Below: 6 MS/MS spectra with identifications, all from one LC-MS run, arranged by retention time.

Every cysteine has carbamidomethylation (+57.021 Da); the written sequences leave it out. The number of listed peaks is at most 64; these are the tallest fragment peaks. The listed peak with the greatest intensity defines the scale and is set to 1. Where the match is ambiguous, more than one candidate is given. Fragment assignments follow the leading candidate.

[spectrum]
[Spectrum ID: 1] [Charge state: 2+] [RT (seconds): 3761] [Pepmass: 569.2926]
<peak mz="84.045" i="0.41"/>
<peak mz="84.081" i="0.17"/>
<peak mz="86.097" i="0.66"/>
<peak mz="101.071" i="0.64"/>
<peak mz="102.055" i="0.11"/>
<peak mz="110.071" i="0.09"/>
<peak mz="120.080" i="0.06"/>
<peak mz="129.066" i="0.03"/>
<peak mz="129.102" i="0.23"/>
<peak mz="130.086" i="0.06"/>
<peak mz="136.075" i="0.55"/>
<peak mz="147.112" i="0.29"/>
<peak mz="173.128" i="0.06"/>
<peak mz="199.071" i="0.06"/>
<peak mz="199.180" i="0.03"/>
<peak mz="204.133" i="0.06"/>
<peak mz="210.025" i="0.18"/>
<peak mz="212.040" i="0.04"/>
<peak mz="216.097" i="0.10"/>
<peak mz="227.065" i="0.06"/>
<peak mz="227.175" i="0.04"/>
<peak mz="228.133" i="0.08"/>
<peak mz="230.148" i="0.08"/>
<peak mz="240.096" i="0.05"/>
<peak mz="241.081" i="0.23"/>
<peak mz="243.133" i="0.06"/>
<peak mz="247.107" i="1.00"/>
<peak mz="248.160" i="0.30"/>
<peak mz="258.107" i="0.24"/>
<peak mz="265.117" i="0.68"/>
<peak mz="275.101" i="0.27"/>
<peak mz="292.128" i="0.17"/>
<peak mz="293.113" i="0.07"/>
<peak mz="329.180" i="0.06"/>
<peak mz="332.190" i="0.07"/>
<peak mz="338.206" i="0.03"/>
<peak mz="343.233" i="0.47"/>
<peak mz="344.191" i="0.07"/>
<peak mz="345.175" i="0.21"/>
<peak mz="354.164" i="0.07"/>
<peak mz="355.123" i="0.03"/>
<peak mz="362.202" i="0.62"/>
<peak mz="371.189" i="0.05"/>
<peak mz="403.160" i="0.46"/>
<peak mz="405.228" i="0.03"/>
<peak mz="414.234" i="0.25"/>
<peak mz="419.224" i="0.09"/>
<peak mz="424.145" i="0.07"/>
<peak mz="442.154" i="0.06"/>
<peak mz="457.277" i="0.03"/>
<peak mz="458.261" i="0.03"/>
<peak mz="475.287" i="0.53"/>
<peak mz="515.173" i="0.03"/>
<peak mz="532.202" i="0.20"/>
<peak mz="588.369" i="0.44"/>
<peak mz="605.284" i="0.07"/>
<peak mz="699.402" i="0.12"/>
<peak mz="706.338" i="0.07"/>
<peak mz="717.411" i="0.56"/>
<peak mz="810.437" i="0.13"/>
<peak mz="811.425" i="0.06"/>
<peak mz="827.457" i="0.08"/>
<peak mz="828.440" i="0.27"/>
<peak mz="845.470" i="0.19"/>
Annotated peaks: a2 265.12, immonium L/I 86.10, immonium Q 101.07, y3 362.20, y6 717.41, immonium Y 136.08, y4 475.29, b3-18 403.16, y5 588.37, immonium E-18 84.05, y2 248.16, y1 147.11, b2-18 275.10, y7-17 828.44, y7-18(2+) 414.23, internal-QE 258.11, y1-18 129.10, y3-17 345.18, b4-18 532.20, y7 845.47, internal-YQ 292.13, immonium K-17 84.08, y6-18 699.40, a1 102.06, internal-NT 216.10, internal-LN 228.13, y2-18 230.15, y7-18 827.46, y3-18 344.19, b2 293.11, y1-17 130.09, internal-LNT 329.18, internal-EL 243.13, internal-QEL 371.19, internal-QE-18 240.10, internal-LL 227.18, y4-18 457.28, internal-LL-28 199.18, y4-17 458.26
Suggested sequence: EYQELLNTK 99%
Matched intensity: 75%
From protein: Keratin, type II cytoskeletal 7 (Krt7, Q9DCV7)
Protein's organism: Mus musculus

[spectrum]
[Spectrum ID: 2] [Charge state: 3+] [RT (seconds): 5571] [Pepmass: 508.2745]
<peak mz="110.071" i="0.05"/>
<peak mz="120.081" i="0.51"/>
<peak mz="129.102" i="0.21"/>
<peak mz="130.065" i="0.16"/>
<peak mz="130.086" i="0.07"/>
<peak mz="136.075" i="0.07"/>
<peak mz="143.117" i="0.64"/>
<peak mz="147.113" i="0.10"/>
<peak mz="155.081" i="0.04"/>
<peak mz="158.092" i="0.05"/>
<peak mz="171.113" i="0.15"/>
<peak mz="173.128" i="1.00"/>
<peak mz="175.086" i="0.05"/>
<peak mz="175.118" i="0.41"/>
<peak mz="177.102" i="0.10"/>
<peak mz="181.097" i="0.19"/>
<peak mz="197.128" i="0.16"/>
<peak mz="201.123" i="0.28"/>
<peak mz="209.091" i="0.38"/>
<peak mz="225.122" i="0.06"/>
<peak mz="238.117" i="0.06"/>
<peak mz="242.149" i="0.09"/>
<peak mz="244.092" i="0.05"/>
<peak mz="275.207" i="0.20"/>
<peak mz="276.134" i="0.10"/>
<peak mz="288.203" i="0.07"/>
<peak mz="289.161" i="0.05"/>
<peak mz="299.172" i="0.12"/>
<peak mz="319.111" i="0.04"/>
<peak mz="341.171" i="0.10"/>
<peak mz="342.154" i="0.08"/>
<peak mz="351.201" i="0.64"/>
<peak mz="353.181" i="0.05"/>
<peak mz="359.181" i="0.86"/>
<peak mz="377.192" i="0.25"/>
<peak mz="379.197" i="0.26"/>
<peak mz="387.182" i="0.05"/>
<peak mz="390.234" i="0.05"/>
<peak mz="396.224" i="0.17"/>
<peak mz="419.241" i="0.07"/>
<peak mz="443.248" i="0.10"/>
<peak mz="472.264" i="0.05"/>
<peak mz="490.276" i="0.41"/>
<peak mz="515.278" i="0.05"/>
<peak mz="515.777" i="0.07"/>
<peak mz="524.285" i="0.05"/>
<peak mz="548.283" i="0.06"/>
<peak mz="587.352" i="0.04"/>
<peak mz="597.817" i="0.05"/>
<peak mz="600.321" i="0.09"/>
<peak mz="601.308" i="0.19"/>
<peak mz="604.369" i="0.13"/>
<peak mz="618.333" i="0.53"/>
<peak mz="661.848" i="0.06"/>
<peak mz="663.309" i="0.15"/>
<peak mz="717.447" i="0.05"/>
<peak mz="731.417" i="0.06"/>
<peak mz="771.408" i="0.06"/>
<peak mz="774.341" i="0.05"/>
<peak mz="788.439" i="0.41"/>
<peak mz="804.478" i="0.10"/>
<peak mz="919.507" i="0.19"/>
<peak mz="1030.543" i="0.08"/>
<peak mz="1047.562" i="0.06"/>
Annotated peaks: a2 173.13, immonium F 120.08, b2 201.12, y1-18 129.10, y2 275.21, y8 919.51, y5 604.37, y1 147.11, y7 804.48, internal-ILTD 443.25, internal-AGF 276.13, internal-LAG 242.15, y9-17 1030.54, y1-17 130.09, y9-17(2+) 515.78, y9 1047.56, y12(2+) 661.85, y9(2+) 524.29, y6 717.45, y9-18(2+) 515.28, y10(2+) 597.82, y3 390.23
Suggested sequence: SLAGFQDSILTDKK 99%
Matched intensity: 32%
From protein: Conserved oligomeric Golgi complex subunit 7 (Cog7, Q3UM29)
Protein's organism: Mus musculus

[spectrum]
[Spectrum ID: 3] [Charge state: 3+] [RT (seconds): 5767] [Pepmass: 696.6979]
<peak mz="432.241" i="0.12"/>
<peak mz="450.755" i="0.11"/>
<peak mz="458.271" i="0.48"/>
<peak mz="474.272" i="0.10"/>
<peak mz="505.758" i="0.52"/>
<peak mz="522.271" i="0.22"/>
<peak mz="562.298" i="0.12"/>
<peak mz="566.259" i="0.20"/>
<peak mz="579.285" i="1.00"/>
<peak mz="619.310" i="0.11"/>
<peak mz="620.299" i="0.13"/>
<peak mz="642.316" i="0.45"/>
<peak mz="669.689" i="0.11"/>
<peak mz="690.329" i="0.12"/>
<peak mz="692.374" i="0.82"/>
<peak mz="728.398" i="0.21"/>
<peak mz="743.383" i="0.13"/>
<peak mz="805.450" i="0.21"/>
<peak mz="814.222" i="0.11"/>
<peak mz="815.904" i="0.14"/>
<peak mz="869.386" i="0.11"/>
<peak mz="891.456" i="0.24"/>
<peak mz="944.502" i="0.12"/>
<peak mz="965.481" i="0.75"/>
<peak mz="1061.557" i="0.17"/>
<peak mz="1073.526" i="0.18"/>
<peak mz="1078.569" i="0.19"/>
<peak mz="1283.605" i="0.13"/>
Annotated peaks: y5 579.29, y6 692.37, y8 965.48, b9(2+) 505.76, b4 458.27, b11(2+) 642.32, y4 522.27, y7 805.45, y9 1078.57, y9-17 1061.56, y14(2+) 815.90, b11 1283.61, b8(2+) 432.24, b10(2+) 562.30
Suggested sequence: LSTRPPPNM(+15.99)ICLLGPSYR 90%
Matched intensity: 73%
From protein: Bromodomain-containing protein 7 (Brd7, O88665)
Protein's organism: Mus musculus

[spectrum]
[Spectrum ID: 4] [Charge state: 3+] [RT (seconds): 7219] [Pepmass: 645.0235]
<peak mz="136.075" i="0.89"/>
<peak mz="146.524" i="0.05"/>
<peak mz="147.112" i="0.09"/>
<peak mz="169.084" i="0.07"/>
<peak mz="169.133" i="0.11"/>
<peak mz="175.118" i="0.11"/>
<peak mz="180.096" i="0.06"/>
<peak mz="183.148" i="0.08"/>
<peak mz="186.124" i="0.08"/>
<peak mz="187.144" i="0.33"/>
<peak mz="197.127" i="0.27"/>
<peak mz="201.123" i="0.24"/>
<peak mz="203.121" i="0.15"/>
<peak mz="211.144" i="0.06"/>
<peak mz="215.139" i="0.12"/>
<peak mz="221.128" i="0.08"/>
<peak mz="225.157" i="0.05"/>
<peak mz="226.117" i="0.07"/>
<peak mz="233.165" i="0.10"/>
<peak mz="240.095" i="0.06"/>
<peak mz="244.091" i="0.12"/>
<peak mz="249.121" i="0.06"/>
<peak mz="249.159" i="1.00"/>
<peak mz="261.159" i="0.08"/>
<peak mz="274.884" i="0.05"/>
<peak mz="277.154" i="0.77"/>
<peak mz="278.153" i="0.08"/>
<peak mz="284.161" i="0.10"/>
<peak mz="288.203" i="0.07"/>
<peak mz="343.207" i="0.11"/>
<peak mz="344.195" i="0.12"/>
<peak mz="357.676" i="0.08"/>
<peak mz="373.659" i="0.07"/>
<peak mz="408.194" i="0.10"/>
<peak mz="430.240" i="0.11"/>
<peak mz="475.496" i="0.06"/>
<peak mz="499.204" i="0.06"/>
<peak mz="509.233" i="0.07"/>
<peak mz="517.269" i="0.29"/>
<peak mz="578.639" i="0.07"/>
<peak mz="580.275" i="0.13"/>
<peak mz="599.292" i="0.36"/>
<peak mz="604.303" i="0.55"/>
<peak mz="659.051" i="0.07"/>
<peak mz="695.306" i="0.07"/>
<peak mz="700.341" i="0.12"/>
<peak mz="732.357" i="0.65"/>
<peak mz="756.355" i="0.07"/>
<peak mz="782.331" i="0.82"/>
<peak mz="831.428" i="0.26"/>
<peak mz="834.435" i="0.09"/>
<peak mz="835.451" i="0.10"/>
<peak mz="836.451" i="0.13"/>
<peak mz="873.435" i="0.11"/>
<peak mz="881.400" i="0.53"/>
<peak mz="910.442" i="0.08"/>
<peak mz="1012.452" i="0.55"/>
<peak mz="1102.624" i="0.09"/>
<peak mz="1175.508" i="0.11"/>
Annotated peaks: immonium Y 136.08, y7 732.36, y6 604.30, y5 517.27, y8 831.43, internal-FPV 344.20, y3 343.21, y1 175.12, y4 430.24, b16-18(2+) 835.45, b10 1102.62, y7-18(2+) 357.68, b2 186.12
Suggested sequence: GKPIFPVYSLVQSSSPAR 90%
Matched intensity: 30%
From protein: Ankyrin repeat domain-containing protein SOWAHB (Sowahb, Q8BZW2)
Protein's organism: Mus musculus
Probable second peptide in the scan: LYMVSDASGSMK, charge 2, m/z 644.80; its peaks: y1 147.11, b2 277.15, y2 278.15, b3 408.19, y5 509.23, y6 580.28, y8 782.33, y9 881.40, y11 1175.51

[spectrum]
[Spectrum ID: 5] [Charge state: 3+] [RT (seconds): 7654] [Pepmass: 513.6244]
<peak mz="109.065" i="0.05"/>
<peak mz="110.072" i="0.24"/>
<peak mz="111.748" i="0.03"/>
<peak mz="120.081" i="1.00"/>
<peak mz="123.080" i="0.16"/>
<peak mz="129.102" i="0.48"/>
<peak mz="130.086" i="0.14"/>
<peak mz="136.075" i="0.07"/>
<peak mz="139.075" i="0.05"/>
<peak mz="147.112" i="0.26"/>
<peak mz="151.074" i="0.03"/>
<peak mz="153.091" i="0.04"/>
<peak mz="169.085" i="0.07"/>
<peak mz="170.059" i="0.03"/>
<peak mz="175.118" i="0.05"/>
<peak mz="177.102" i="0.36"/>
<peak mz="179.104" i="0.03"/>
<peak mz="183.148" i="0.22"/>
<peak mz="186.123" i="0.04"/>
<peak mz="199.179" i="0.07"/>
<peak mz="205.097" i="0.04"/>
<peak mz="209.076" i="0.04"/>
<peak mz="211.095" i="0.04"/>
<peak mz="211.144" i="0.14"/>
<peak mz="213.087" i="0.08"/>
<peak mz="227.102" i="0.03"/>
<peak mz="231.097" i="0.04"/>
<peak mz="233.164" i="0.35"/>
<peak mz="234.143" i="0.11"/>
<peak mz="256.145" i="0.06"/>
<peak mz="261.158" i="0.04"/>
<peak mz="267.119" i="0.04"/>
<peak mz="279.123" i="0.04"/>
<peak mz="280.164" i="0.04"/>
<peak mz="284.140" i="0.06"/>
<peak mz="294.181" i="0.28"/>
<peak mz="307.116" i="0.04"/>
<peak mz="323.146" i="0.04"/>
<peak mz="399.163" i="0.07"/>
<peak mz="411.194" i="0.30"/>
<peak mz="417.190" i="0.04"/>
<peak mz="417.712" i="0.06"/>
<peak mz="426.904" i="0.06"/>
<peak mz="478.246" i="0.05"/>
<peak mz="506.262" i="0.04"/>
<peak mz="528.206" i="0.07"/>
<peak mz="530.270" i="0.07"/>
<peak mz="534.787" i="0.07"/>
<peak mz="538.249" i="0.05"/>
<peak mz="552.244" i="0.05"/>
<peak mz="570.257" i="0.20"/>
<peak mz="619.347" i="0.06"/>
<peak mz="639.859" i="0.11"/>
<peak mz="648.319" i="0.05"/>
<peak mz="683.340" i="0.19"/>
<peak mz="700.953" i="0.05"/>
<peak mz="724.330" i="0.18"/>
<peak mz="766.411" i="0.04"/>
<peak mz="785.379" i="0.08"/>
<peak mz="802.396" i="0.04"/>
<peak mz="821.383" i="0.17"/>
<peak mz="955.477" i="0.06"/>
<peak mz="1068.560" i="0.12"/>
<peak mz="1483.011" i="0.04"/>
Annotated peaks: immonium F 120.08, y1-18 129.10, a2 233.16, y1 147.11, immonium H 110.07, y1-17 130.09, y10 1068.56, y2 234.14, y12(2+) 639.86, y7 785.38, y10(2+) 534.79, y12(3+) 426.90, y9 955.48, y6 648.32, y9(2+) 478.25, y2-17(2+) 109.07, b2 261.16
Suggested sequence: IFPLLGLHEDGLSK 99%
Matched intensity: 45%
From protein: Conserved oligomeric Golgi complex subunit 4 (Cog4, Q8R1U1)
Protein's organism: Mus musculus

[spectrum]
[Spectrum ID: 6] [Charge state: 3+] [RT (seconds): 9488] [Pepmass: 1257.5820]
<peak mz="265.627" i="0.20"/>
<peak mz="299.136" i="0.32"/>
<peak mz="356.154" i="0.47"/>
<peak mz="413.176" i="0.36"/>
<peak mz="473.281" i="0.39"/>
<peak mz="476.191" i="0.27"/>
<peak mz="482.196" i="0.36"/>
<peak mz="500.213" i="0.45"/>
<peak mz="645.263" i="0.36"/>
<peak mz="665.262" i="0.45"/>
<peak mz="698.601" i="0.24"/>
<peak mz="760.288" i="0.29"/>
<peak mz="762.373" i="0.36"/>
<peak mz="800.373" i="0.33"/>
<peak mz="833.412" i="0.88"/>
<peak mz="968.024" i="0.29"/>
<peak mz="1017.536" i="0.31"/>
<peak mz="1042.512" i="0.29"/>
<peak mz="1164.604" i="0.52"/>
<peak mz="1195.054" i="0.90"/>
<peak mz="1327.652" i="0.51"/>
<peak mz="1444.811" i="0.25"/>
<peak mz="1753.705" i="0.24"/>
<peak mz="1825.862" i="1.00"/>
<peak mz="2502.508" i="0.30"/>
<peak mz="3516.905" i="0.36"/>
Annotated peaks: y17 1825.86, y8 833.41, y11 1164.60, y12 1327.65, b5 356.15, b7 500.21, y4 473.28, b8-18 645.26, b6 413.18, b7-18 482.20, y7 762.37, b4 299.14, y10 1017.54, b9-18 760.29
Suggested sequence: (+42.01)-AAGGGGSYDPLAPAGVPCAFSPDSQAYFALASSDGQLR 90%
Matched intensity: 62%
From protein: WD repeat-containing protein 43 (Wdr43, Q6ZQL4)
Protein's organism: Mus musculus

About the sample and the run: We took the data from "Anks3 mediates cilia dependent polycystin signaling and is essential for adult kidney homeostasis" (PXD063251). Sample origin: Mus musculus. The study asks how Anks3 mediates cilia-dependent polycystin signaling in the kidney. Anks3 was immunoprecipitated from primary kidney cell cultures of an inducible Pkd1 conditional mouse line, with (Pkd1 knockout) or without (wild type) in vitro doxycycline induction, three mice each. The Anks3 interactors and phosphorylation changes were compared by label-free proteomics. Experimental condition: strain: Pkd1 flox/flox; Pax8rtTA; TetOCre; material: primary kidney cell culture; extract: anti-Anks3 immunoprecipitate, 75 kDa gel band. Proteolysis was carried out with trypsin. Note that the instrument was Q Exactive Plus.